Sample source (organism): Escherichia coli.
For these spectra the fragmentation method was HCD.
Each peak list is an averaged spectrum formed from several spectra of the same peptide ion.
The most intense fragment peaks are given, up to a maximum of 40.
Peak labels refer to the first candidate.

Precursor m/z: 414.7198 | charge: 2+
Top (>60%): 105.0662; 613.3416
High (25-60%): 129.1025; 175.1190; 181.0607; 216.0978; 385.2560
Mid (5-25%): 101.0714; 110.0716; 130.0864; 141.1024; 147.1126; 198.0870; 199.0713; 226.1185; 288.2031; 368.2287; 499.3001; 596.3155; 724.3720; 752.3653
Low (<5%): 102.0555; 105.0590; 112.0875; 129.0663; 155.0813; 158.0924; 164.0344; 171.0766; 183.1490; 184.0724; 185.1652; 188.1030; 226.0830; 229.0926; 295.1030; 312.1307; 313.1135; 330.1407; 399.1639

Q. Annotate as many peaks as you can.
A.
175.1190	y1 +R
288.2031	y2 +L
385.2560	y3 +P
499.3001	y4 +N
613.3416	y5 +N
216.0978	b2 +SQ
330.1407	b3 +N
158.0924	y1-NH3
368.2287	y3-NH3
596.3155	y5-NH3
724.3720	y6-NH3
198.0870	b2-H2O
199.0713	b2-NH3
312.1307	b3-H2O
313.1135	b3-NH3
188.1030	a2
229.0926	int NN
101.0714	immonium Q
112.0875	immonium R-NH3

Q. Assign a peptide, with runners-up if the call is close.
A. SQNNPLR, 99%

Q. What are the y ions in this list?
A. y1, y2, y3, y4 and y5.

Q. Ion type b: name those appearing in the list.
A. b2 and b3.

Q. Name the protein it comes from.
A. Homocysteine S-methyltransferase (mmuM, Q47690), residues 2 to 8.